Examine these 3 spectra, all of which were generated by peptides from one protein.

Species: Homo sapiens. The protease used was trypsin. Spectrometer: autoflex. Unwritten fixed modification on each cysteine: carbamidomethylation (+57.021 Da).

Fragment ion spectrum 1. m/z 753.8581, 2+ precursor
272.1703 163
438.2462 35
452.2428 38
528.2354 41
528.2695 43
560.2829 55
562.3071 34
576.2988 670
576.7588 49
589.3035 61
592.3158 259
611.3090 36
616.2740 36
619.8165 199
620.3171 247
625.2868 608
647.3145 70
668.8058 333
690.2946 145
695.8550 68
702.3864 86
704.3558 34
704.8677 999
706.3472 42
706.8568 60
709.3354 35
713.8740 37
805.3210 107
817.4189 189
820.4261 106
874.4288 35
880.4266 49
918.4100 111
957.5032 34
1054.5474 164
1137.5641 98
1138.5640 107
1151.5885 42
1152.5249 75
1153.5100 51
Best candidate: AVSPPHLDGPPS(+79.97)PR
Confidence: confident
Peak annotations:
272.1703 163 y2
438.2462 35 y4-H3PO4
452.2428 38 b5
528.2354 41 y9²⁺
528.2695 43 ?
560.2829 55 internal PPHLD
562.3071 34 ?
576.2988 670 y11-H3PO4²⁺
576.7588 49 y10²⁺
589.3035 61 b6
592.3158 259 y6-H3PO4
611.3090 36 ?
616.2740 36 y11-H2O²⁺
619.8165 199 y12-H3PO4²⁺
620.3171 247 y12-H3PO4²⁺ isotope
625.2868 608 y11²⁺
647.3145 70 ?
668.8058 333 y12²⁺
690.2946 145 y6
695.8550 68 ?
702.3864 86 b7
704.3558 34 ?
704.8677 999 p-H3PO4²⁺
706.3472 42 ?
706.8568 60 ?
709.3354 35 y13-H2O²⁺
713.8740 37 ?
805.3210 107 y7
817.4189 189 b8
820.4261 106 y8-H3PO4
874.4288 35 b9
880.4266 49 ?
918.4100 111 y8
957.5032 34 y9-H3PO4
1054.5474 164 y10-H3PO4
1137.5641 98 b12-H3PO4
1138.5640 107 b12-H3PO4 isotope
1151.5885 42 y11-H3PO4
1152.5249 75 y10
1153.5100 51 ?

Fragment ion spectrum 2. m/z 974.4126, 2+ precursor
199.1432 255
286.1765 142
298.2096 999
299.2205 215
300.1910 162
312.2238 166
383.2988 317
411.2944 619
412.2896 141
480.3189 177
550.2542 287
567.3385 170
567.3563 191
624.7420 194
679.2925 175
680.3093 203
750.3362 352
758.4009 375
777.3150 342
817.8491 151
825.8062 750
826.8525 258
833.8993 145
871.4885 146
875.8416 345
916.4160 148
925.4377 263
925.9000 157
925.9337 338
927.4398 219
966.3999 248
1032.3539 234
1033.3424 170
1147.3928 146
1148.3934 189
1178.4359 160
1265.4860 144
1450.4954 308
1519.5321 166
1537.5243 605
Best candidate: VVVISSSEDS(+79.97)DAENSSSR
Confidence: confident
Peak annotations:
199.1432 255 b2
286.1765 142 ?
298.2096 999 b3
299.2205 215 ?
300.1910 162 internal VIS
312.2238 166 internal VVI
383.2988 317 a4
411.2944 619 b4
412.2896 141 ?
480.3189 177 b5-H2O
550.2542 287 y5
567.3385 170 ?
567.3563 191 b6-H2O
624.7420 194 ?
679.2925 175 y6
680.3093 203 ?
750.3362 352 y7
758.4009 375 ?
777.3150 342 ?
817.8491 151 ?
825.8062 750 y15²⁺
826.8525 258 ?
833.8993 145 ?
871.4885 146 ?
875.8416 345 ?
916.4160 148 ?
925.4377 263 ?
925.9000 157 ?
925.9337 338 ?
927.4398 219 ?
966.3999 248 ?
1032.3539 234 y9
1033.3424 170 ?
1147.3928 146 y10
1148.3934 189 y10 isotope
1178.4359 160 y11-H3PO4
1265.4860 144 y12-H3PO4
1450.4954 308 y13
1519.5321 166 y14-H2O
1537.5243 605 y14

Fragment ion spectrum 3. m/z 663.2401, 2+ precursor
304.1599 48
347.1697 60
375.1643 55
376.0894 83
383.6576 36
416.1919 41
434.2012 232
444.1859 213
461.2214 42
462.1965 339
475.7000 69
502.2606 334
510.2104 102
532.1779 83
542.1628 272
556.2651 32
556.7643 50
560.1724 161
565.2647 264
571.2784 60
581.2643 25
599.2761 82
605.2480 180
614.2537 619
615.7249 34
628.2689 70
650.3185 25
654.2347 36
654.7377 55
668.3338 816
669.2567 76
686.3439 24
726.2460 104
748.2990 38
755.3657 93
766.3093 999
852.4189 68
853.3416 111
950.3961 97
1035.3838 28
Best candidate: (-17.03)-QPS(+79.97)PSPS(+79.97)PTER
Confidence: confident
Peak annotations:
304.1599 48 y2
347.1697 60 ?
375.1643 55 b4-H3PO4
376.0894 83 b3
383.6576 36 y6²⁺
416.1919 41 ?
434.2012 232 ?
444.1859 213 ?
461.2214 42 ?
462.1965 339 b5-H3PO4
475.7000 69 y8²⁺
502.2606 334 y4
510.2104 102 y9-H3PO4²⁺
532.1779 83 a5
542.1628 272 b5-H2O
556.2651 32 ?
556.7643 50 ?
560.1724 161 b5
565.2647 264 ?
571.2784 60 y5-H3PO4
581.2643 25 ?
599.2761 82 ?
605.2480 180 ?
614.2537 619 p-H3PO4²⁺
615.7249 34 ?
628.2689 70 ?
650.3185 25 ?
654.2347 36 p-H2O²⁺
654.7377 55 p-H2O²⁺ isotope
668.3338 816 y6-H3PO4
669.2567 76 y5
686.3439 24 ?
726.2460 104 b7-H3PO4
748.2990 38 y6-H2O
755.3657 93 y7-H3PO4
766.3093 999 y6
852.4189 68 y8-H3PO4
853.3416 111 y7
950.3961 97 y8
1035.3838 28 ?

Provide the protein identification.
Protein PML (PML, P29590).

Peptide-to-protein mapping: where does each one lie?
QPSPSPSPTER (34-44), AVSPPHLDGPPSPR (516-529), VVVISSSEDSDAENSSSR (556-573).

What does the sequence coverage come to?
Sequence coverage: 43/882 residues, 5%.